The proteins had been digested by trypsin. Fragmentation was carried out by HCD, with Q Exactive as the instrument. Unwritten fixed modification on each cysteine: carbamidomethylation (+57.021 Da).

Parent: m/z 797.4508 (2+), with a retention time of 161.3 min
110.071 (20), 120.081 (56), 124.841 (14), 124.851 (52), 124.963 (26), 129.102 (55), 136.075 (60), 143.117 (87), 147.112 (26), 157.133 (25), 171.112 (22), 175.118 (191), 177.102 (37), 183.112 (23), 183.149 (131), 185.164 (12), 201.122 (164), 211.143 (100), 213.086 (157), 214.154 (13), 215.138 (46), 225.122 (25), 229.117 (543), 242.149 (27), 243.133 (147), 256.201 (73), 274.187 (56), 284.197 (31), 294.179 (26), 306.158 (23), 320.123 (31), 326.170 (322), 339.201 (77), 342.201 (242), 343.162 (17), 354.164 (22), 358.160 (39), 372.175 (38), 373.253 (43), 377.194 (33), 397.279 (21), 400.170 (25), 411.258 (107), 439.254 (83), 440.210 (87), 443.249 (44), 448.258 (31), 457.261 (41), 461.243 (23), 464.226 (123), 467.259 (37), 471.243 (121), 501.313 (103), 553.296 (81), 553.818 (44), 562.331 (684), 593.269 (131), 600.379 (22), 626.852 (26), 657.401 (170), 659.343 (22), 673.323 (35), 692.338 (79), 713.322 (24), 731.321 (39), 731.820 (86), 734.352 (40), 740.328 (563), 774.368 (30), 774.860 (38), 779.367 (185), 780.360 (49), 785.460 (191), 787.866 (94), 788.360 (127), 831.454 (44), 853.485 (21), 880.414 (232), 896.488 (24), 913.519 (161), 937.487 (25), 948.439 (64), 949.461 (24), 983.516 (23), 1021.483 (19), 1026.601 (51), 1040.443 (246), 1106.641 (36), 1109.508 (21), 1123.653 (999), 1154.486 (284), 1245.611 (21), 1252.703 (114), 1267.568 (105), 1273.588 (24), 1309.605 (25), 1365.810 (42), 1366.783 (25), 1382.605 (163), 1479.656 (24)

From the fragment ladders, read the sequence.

The uncharged mass of the precursor at m/z 797.4508 (2+) is 1592.887 Da.

y ladder as read from the C-terminus, with water plus a proton (19.018) as the base:
y1 175.118: +156.100 = R
y2 274.187: +99.069 = V
y3 373.253: +99.066 = V
y4 501.313: +128.060 = Q
y5 600.379: +99.066 = V
y6 657.401: +57.022 = G
y7 785.460: +128.059 = Q
y8 913.519: +128.059 = Q
y9 1026.601: +113.082 = L/I
y10 1123.653: +97.052 = P
y11 1252.703: +129.050 = E
Gap between the last y ion and the whole peptide (MH+): 341.19 = residues not identified by this step

The b-ion series, read from the N-terminus, with a start of 1.007 (one proton):
b2 229.117: +228.110 = a gap (could be D + L/I, or E + V, or M + P, in either order)
b3 342.201: +113.084 = L/I
b4 471.243: +129.042 = E
b 937.487: +466.244 = residues not identified by this step

What the steps support is (228.110 Da)LEPLQQGVQVVR; they leave the rest open. Leu and Ile weigh the same, so both are written L.

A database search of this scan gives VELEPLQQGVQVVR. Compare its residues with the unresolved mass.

Gap 228.110 -> VE (228.111)
Peptide mass: 1592.889 Da (calculated).

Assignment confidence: confident
Fragment annotation: 175.118 (y1), 201.122 (a2), 214.154 (internal-LQ-28), 215.138 (internal-EL-28), 225.122 (internal-EL-18), 229.117 (b2), 242.149 (internal-LQ), 243.133 (internal-EL), 274.187 (y2), 339.201 (internal-PLQ), 342.201 (b3), 354.164 (internal-ELE-18), 372.175 (internal-ELE), 373.253 (y3), 443.249 (a4), 457.261 (y8^2+), 467.259 (internal-PLQQ), 471.243 (b4), 501.313 (y4), 553.818 (y10-17^2+), 562.331 (y10^2+), 600.379 (y5), 626.852 (y11^2+), 657.401 (y6), 785.460 (y7), 896.488 (y8-17), 913.519 (y8), 937.487 (b8), 1026.601 (y9), 1123.653 (y10), 1252.703 (y11)
Another precursor seems to contribute: LPDLNCTSVESAMR/2 at m/z 796.88, with 211.143 (b2), 306.158 (y2), 326.170 (b3), 377.194 (y3), 439.254 (b4), 464.226 (y4), 553.296 (b5), 593.269 (y5), 692.338 (y6), 713.322 (b6), 779.367 (y7), 880.414 (y8), 1040.443 (y9), 1154.486 (y10), 1267.568 (y11), 1382.605 (y12), 1479.656 (y13)